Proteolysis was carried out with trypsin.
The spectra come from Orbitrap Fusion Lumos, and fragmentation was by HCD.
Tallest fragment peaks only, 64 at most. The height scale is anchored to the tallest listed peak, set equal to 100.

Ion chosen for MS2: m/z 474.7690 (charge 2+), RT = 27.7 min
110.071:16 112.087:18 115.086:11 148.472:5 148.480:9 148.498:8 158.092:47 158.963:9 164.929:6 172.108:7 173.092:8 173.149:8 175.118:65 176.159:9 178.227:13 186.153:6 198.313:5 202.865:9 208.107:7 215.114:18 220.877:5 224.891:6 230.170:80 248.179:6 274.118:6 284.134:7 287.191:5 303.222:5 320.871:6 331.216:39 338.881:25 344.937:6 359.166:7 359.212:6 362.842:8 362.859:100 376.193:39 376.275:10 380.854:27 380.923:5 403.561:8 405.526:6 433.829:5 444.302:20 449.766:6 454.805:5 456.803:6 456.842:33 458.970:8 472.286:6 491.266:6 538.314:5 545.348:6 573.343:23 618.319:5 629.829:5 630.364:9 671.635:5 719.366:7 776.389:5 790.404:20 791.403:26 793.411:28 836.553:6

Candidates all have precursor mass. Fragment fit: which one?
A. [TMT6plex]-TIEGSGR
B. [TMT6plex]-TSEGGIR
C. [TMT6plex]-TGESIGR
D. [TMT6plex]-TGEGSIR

Candidate A. b and y ions matched to peaks: 7 for A, 3 for B, 3 for C and 3 for D.

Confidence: probable, 90%
Ion assignments: 112.09 immonium R-17 | 158.09 y1-17 | 175.12 y1 | 215.11 y2-17 | 230.17 tag ion | 303.22 a1 | 331.22 b1 | 359.17 y4-17 | 376.19 y4 | 444.30 b2 | 545.35 a3 | 573.34 b3 | 618.32 y6 | 630.36 b4